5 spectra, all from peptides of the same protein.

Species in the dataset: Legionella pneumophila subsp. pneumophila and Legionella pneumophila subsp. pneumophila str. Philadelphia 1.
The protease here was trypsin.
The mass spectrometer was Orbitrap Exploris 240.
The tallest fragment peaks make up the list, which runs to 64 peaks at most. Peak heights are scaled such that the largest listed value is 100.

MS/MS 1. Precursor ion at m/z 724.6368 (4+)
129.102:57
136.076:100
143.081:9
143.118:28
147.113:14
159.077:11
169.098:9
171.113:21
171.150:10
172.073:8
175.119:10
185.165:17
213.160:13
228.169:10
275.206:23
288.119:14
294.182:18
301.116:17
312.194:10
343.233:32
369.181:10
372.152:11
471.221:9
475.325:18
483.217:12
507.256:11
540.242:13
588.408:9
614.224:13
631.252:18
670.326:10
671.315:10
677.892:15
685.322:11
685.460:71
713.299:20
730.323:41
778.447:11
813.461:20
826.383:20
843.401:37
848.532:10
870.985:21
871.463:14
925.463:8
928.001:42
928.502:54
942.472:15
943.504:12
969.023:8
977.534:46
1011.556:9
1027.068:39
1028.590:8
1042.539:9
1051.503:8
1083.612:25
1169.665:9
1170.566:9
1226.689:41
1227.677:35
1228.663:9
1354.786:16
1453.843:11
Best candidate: VAGNEC[Carbamidomethyl]VIVVNDATVKGGTYYPLTVKK, 99%
Fragment assignments: 147.113 y(1) +K, 275.206 y(2) +K, 475.325 y(4) +TV, 588.408 y(5) +L, 685.460 y(6) +P, 343.233 y(6)^2+, 848.532 y(7) +Y, 1169.665 y(10) +GTY, 1226.689 y(11) +G, 1354.786 y(12) +K, 677.892 y(12)^2+, 1453.843 y(13) +V, 813.461 y(15)^2+ +AT, 870.985 y(16)^2+ +D, 928.001 y(17)^2+ +N, 977.534 y(18)^2+ +V, 1027.068 y(19)^2+ +V, 1083.612 y(20)^2+ +I, 171.113 b(2) +VA, 471.221 b(5) +GNE, 631.252 b(6) +C[Carbamidomethyl], 730.323 b(7) +V, 843.401 b(8) +I, 942.472 b(9) +V, 129.102 y(1)-18, 969.023 y(18)-17^2+, 614.224 b(6)-17, 713.299 b(7)-17, 826.383 b(8)-17, 143.118 a(2), 159.077 int. GT, 172.073 int. GN, 185.165 int. VI-28, 213.160 int. VI, 228.169 int. VK, 288.119 int. DAT, 294.182 int. PLT-18, 301.116 int. GNE, 312.194 int. PLT, 372.152 int. AGNE, 136.076 imm. Y, 928.502 y(17)^2+ isotope

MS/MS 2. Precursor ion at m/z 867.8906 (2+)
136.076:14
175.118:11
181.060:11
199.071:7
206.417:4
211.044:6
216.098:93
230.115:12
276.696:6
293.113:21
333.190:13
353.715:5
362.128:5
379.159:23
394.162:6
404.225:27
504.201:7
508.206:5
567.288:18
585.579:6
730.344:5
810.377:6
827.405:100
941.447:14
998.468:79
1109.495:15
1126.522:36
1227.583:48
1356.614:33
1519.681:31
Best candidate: SQYETQGNPYYASAR, 99%
Fragment assignments: 175.118 y(1) +R, 333.190 y(3) +SA, 404.225 y(4) +A, 567.288 y(5) +Y, 730.344 y(6) +Y, 827.405 y(7) +P, 941.447 y(8) +N, 998.468 y(9) +G, 1126.522 y(10) +Q, 1227.583 y(11) +T, 1356.614 y(12) +E, 1519.681 y(13) +Y, 216.098 b(2) +SQ, 379.159 b(3) +Y, 508.206 b(4) +E, 810.377 y(7)-17, 1109.495 y(10)-17, 199.071 b(2)-17, 362.128 b(3)-17, 230.115 int. TQ, 293.113 int. YE, 394.162 int. YET, 136.076 imm. Y

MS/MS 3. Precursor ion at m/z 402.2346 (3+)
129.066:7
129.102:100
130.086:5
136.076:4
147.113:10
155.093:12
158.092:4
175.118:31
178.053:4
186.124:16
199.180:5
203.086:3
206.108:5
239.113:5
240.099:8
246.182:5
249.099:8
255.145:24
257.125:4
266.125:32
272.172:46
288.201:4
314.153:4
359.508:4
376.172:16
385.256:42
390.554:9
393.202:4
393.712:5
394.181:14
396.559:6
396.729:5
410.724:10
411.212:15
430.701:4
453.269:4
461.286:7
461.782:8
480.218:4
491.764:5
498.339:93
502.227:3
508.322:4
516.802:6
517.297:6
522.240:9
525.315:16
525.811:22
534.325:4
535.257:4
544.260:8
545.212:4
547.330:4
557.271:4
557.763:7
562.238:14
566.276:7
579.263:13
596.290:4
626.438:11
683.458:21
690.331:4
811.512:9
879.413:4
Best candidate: HQQQGKLLPR, 99%
Fragment assignments: 175.118 y(1) +R, 272.172 y(2) +P, 385.256 y(3) +L, 498.339 y(4) +L, 626.438 y(5) +K, 683.458 y(6) +G, 811.512 y(7) +Q, 534.325 y(9)^2+ +QQ, 266.125 b(2) +HQ, 394.181 b(3) +Q, 522.240 b(4) +Q, 579.263 b(5) +G, 410.724 b(7)^2+ +KL, 158.092 y(1)-17, 255.145 y(2)-17, 461.782 y(8)-17^2+, 525.811 y(9)-17^2+, 249.099 b(2)-17, 376.172 b(3)-18, 562.238 b(5)-17, 690.331 b(6)-17, 396.559 precursor-17^3+, 186.124 int. GK, 257.125 int. QQ

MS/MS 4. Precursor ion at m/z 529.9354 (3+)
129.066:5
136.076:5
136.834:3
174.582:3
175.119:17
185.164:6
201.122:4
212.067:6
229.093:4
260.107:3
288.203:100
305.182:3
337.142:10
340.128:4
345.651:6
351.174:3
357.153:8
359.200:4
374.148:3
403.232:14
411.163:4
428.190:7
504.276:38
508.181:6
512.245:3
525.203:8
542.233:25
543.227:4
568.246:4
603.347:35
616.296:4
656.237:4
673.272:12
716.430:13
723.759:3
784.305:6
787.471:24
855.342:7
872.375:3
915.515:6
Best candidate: NNQANMQALVTDLR, 99%
Fragment assignments: 175.119 y(1) +R, 288.203 y(2) +L, 403.232 y(3) +D, 504.276 y(4) +T, 603.347 y(5) +V, 716.430 y(6) +L, 787.471 y(7) +A, 915.515 y(8) +Q, 229.093 b(2) +NN, 357.153 b(3) +Q, 428.190 b(4) +A, 542.233 b(5) +N, 673.272 b(6) +M, 872.375 b(8) +QA, 212.067 b(2)-17, 340.128 b(3)-17, 411.163 b(4)-17, 525.203 b(5)-17, 656.237 b(6)-17, 784.305 b(7)-17, 855.342 b(8)-17, 201.122 int. VT, 260.107 int. MQ, 374.148 int. NMQ

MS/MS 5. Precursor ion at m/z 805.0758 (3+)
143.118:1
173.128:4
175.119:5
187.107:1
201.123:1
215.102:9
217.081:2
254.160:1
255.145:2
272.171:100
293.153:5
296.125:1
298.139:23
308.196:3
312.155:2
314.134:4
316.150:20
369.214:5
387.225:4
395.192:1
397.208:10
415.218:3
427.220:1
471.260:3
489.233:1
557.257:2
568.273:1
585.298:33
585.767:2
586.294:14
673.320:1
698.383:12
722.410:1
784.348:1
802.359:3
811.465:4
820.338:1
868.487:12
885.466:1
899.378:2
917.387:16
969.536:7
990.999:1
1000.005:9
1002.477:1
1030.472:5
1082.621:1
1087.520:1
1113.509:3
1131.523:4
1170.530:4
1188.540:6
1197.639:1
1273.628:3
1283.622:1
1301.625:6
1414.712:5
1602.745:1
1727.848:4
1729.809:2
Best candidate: VDTVPPLYDSEDLTGIIPTDPR, 99%
Fragment assignments: 175.119 y(1) +R, 272.171 y(2) +P, 585.298 y(5) +PTD, 293.153 y(5)^2+, 698.383 y(6) +I, 811.465 y(7) +I, 868.487 y(8) +G, 969.536 y(9) +T, 1082.621 y(10) +L, 1197.639 y(11) +D, 1000.005 y(18)^2+, 215.102 b(2) +VD, 316.150 b(3) +T, 415.218 b(4) +V, 722.410 b(7) +PPL, 885.466 b(8) +Y, 1087.520 b(10) +DS, 1602.745 b(15), 254.160 y(2)-18, 255.145 y(2)-17, 568.273 y(5)-17, 990.999 y(18)-18^2+, 298.139 b(3)-18, 397.208 b(4)-18, 187.107 a(2), 387.225 a(4), 173.128 int. TV-28, 201.123 int. TV, 217.081 int. DT, 296.125 int. PTD-18, 308.196 int. PPL, 314.134 int. PTD, 427.220 int. IPTD, 471.260 int. PPLY, 489.233 int. PLYD, 673.320 int. PPLYDS

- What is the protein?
  Propionyl CoA carboxylase beta subunit (lpg1827, Q5ZUH1, Legionella pneumophila).

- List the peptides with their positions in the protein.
  NNQANMQALVTDLR (17-30), HQQQGKLLPR (48-57), VAGNECVIVVNDATVKGGTYYPLTVKK (98-124), VDTVPPLYDSEDLTGIIPTDPR (277-298), SQYETQGNPYYASAR (483-497).

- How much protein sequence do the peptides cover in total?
  88 of 535 residues covered (16%).